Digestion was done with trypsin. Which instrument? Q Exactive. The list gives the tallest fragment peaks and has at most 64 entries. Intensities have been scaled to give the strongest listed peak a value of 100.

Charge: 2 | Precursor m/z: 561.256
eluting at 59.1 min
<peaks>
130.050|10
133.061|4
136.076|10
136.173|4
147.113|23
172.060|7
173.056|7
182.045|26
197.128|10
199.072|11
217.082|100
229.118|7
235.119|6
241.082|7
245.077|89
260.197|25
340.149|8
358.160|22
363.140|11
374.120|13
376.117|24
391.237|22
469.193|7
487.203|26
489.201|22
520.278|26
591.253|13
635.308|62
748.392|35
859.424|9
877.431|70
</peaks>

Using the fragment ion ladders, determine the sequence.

The 2+ precursor at m/z 561.256 corresponds to a neutral mass of 1120.497 Da.

With water plus a proton (19.018) as the starting point, the y ladder from the C-terminus reads:
y1 147.113: +128.095 = K
y2 260.197: +113.084 = L/I
y3 391.237: +131.040 = M
y4 520.278: +129.041 = E
y5 635.308: +115.030 = D
y6 748.392: +113.084 = L/I
y7 877.431: +129.039 = E
Whole peptide (MH+) minus the last y ion: 244.07 = tentatively D + E, or M(+15.99) + P, order unknown

b series, N-terminal residue first, counted from a proton (1.007):
b2 245.077: +244.070 = tentatively D + E, or M(+15.99) + P, order unknown
b3 374.120: +129.043 = E
b4 487.203: +113.083 = L/I

Putting the steps together: <gap 244.070>ELDEMLK. This is not a full sequence. L is written for L/I.

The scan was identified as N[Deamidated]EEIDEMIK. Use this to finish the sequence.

N[Deamidated]E accounts for the 244.070 gap (calc. 244.070).
Its calculated mass is 1120.496 Da, and the precursor gives 1120.497.

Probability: 0.98
Annotation:
  217.082 a2
  245.077 b2
  877.431 y7
  635.308 y5
  748.392 y6
  487.203 b4
  520.278 y4
  260.197 y2
  376.117 int DEM
  147.113 y1
  358.160 int EID
  489.201 int IDEM
  391.237 y3
  374.120 b3
  859.424 y7-H2O
  340.149 int EID-H2O
  469.193 b4-H2O
  229.118 int ID